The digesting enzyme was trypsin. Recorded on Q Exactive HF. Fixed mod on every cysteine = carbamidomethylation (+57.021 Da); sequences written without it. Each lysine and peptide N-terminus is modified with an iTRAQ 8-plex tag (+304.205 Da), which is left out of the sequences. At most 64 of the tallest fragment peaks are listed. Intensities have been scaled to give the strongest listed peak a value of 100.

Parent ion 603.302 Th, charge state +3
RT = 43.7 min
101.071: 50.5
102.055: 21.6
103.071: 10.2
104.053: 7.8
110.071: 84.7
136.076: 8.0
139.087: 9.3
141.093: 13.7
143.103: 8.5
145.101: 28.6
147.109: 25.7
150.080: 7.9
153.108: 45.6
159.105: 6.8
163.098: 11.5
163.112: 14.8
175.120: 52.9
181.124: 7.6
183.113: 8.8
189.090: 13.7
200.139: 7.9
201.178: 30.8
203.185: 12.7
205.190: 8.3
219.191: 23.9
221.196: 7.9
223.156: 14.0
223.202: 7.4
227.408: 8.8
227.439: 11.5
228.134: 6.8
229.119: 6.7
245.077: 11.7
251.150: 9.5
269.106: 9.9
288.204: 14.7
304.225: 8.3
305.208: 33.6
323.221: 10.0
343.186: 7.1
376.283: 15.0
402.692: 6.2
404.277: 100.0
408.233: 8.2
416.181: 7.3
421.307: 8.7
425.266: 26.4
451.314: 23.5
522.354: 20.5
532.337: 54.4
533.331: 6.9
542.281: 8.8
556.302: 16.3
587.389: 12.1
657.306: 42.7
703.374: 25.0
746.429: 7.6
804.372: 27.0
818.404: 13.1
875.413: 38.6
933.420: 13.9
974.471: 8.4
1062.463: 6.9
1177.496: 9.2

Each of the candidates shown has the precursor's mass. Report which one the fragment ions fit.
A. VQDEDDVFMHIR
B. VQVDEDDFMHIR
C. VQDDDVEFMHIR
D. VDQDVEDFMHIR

B (VQVDEDDFMHIR).

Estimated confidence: 99%
Assigned peaks: 101.071 is immonium Q; 102.055 is immonium E; 104.053 is immonium M; 110.071 is immonium H; 175.120 is y1; 288.204 is y2; 376.283 is a1; 404.277 is b1; 408.233 is y3-NH3; 425.266 is y3; 532.337 is b2; 556.302 is y4; 703.374 is y5; 746.429 is b4; 818.404 is y6; 933.420 is y7; 1062.463 is y8; 1177.496 is y9